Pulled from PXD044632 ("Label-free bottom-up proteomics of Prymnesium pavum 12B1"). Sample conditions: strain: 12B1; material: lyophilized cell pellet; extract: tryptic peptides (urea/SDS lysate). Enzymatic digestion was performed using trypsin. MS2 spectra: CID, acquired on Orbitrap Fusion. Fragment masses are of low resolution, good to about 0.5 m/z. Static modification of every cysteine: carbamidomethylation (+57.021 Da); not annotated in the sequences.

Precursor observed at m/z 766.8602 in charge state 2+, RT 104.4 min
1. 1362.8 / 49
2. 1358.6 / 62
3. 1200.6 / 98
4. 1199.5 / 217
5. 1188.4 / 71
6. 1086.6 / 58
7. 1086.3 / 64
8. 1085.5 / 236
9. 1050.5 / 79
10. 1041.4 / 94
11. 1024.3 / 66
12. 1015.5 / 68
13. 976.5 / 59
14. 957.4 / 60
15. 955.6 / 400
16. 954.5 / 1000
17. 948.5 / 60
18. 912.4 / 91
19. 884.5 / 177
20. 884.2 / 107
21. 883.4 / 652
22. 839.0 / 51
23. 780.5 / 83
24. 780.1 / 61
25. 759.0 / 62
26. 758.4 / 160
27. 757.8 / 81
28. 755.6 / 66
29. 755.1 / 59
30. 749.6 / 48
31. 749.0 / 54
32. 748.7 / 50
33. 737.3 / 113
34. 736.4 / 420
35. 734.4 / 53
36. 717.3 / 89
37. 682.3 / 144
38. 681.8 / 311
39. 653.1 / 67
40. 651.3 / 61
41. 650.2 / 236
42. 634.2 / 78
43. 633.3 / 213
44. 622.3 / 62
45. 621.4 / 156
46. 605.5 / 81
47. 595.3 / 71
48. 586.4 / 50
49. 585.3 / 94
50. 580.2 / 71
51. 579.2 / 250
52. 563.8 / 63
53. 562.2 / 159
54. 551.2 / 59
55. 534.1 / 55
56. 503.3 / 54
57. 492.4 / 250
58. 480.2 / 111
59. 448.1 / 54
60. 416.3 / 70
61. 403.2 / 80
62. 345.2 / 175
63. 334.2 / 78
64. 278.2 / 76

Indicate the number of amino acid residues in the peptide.
13 residues long.

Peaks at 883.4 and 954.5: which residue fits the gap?
A gap of 71.1 fits alanine (A), residue mass 71.0.

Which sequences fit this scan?
VAYNMAFDEFGLR
Probability: 99%
Alternatives: none

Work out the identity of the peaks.
y8	954.5
y7	883.4
y6	736.4
y8 iso1	955.6
y11 2+	681.8
b5	579.2
y4	492.4
y9	1085.5
b6	650.2
y10	1199.5
b6-NH3	633.3
y3	345.2
b5-NH3	562.2
y5	621.4
y6 iso1	737.3
y10 iso1	1200.6
b9	1041.4
b8	912.4
y12 2+	717.3
parent-H2O 2+	757.8
b3	334.2
b6-NH3 iso1	634.2
b5 iso1	580.2
b10	1188.4
b9-NH3	1024.3
y9 iso1	1086.3
b12	1358.6
b6 iso1	651.3
a5	551.2
b4	448.1

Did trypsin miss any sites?
No site was missed.

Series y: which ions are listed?
y3, y4, y5, y6, y7, y8, y9, y10, y11 and y12.

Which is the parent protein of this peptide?
Riboflavin kinase (AB1Y20_009921, A0AB34K7D9), residues 75 to 87.

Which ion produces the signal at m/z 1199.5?
Ion: y10. m/z: 1199.5. Corresponds to the last 10 residues (NMAFDEFGLR), charge 1+.